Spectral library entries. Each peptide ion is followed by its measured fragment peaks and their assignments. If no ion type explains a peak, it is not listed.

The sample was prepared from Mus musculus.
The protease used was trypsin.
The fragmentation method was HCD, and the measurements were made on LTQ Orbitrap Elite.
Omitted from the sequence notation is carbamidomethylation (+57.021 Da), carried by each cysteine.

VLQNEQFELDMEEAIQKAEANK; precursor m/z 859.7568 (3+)
120.081 <40> Imm-F
129.102 <76> y1-H2O
185.165 <100> a2
213.160 <47> b2
243.109 <32> int(QN)
276.134 <31> int(QF)
332.192 <34> y3
341.219 <29> b3
372.150 <34> int(QNE)
532.271 <28> y5
660.367 <27> y6
788.425 <43> y7
795.394 <36> y14²⁺
850.915 <24> y15-H2O²⁺
933.460 <51> y16²⁺
972.539 <37> y9
997.476 <25> y17²⁺
1119.023 <61> y19²⁺
1174.548 <34> y20-NH3²⁺
How sure: almost certain

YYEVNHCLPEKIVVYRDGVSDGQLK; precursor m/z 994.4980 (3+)
129.102 <100> y1-H2O
130.086 <35> y1-NH3
136.076 <69> Imm-Y
147.113 <67> y1
252.109 <26> int(NH)
260.197 <36> y2
298.097 <27> int(HC)
299.139 <100> a2
327.134 <72> b2
355.197 <26> int(PEK)
445.276 <76> y4
456.178 <69> b3
806.346 <25> b6
952.016 <64> y17²⁺
966.376 <33> b7
988.829 <46> prec-NH3³⁺
1079.479 <28> b8
1088.570 <33> y19²⁺
1157.092 <28> y20²⁺
1305.568 <28> b10
1336.678 <26> y12
1418.724 <24> y13-NH3
1435.743 <33> y13
How sure: almost certain

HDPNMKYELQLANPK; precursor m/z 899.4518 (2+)
129.102 <26> y1-H2O
136.076 <8> Imm-Y
147.112 <12> y1
212.102 <12> int(PN)
226.155 <12> y2-H2O
242.150 <10> int(LQ)
244.165 <50> y2
253.093 <100> b2
341.182 <8> y3-NH3
343.140 <12> int(PNM)
358.208 <17> y3
429.247 <10> y4
471.239 <8> int(PNMK)
773.405 <42> y13²⁺
830.920 <9> y14²⁺
890.938 <10> prec-NH3²⁺
912.519 <11> y8
1075.573 <17> y9
1203.687 <10> y10
1545.800 <33> y13
How sure: almost certain